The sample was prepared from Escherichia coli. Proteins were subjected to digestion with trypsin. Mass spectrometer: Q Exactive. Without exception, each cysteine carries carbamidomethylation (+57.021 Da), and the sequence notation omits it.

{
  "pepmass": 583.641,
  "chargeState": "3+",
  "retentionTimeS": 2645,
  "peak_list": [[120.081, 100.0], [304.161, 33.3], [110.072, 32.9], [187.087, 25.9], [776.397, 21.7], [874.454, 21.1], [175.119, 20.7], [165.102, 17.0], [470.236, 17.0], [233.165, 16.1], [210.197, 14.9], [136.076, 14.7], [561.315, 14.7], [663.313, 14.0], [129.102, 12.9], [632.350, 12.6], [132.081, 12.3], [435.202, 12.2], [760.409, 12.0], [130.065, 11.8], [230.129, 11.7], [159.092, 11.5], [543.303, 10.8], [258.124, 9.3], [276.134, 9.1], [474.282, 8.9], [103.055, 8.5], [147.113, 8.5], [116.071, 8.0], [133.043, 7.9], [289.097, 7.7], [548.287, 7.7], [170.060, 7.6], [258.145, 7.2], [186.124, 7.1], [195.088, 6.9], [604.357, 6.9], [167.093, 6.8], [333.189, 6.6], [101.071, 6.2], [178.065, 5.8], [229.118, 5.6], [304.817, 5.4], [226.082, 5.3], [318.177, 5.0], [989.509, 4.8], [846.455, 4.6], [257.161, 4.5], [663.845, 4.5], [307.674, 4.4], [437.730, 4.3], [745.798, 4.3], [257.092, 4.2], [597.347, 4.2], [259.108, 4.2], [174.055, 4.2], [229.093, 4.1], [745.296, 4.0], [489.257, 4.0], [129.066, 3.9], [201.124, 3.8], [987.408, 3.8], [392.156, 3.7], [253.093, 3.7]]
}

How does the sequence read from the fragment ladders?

At charge 3+, a precursor m/z of 583.641 gives a neutral mass of 1747.901 Da.

y series, read from the C-terminus, starting from water plus a proton (19.018):
y1 147.113: +128.095 = K
y3 435.202: +288.089 = tentatively C(+57.02) + Q, order unknown
y4 548.287: +113.085 = L/I
y5 663.313: +115.026 = D
y6 776.397: +113.084 = L/I
y8 989.509: +213.112 = tentatively G + R, or N + V, order unknown
Delta mass, final y ion to intact peptide (MH+): 759.40 = a stretch of undetermined residues

The b series goes from the N-terminus, and its starting value is a proton (1.007):
b(n) 474.282: +473.275 = a stretch of undetermined residues
b(n) 561.315: +87.033 = S
b(n) 632.350: +71.035 = A
b(n) 760.409: +128.059 = Q
b(n) 874.454: +114.045 = N

b 874.454 plus y 776.397 differs from the neutral mass plus two protons by 99.06 = V

That gives [gap 473.275]SAQNVLDL[gap 288.089]K; these steps do not settle the rest. L is written for L/I.

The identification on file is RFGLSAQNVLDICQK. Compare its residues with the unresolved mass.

RFGL accounts for the 473.275 gap (calc. 473.275).
C[Carbamidomethyl]Q accounts for the 288.089 gap (calc. 288.089).
Whole peptide: calculated 1747.904 Da, measured 1747.901.

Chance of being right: 99%
Peak assignments: [(101.071, "imm Q"), (120.081, "imm F"), (129.102, "y1-H2O"), (133.043, "imm C(cam)"), (147.113, "y1"), (257.161, "y2-H2O"), (258.145, "y2-NH3"), (307.674, "b6-H2O++"), (435.202, "y3"), (437.730, "b8++"), (474.282, "b4"), (543.303, "b5-H2O"), (548.287, "y4"), (561.315, "b5"), (604.357, "a6"), (632.350, "b6"), (663.313, "y5"), (760.409, "b7"), (776.397, "y6"), (846.455, "a8"), (874.454, "b8"), (989.509, "y8")]